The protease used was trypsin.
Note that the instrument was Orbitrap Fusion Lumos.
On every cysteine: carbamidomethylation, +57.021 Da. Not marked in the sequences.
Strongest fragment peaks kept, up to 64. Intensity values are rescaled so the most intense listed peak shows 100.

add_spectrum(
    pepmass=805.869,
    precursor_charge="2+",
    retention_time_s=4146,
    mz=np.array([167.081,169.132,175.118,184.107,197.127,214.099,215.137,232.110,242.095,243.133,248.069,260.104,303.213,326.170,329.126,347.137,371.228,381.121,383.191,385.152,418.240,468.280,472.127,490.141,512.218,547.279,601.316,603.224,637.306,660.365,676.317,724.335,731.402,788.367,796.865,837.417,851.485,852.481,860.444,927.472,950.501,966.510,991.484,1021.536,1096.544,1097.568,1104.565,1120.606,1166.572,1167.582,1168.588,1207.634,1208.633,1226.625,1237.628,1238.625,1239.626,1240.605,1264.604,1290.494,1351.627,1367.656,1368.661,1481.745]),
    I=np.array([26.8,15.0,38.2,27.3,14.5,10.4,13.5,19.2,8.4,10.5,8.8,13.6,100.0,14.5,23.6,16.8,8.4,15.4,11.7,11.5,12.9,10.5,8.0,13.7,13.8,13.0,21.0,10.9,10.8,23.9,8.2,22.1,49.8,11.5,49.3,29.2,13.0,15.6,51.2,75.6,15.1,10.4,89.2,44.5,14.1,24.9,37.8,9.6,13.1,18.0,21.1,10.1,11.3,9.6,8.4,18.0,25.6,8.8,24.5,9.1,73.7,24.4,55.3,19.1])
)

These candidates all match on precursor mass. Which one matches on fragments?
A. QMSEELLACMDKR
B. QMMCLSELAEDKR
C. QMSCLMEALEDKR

The answer is C. Match counts for b and y ions: 8 for A, 9 for B and 14 for C.

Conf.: 99%
Fragment annotation:
y2 303.213
y8 991.484
y11 1351.627
y7 860.444
y6 731.402
precursor-18^2 796.865
y1 175.118
y9 1104.565
y10 1264.604
y5 660.365
b3-18 329.126
a2 232.110
b3 347.137
b4-17 490.141
b2 260.104
LE-28 internal 215.137
y4 547.279
y3 418.240
b5-17 603.224
LE internal 243.133
SC internal 248.069
b2-18 242.095
y11^2 676.317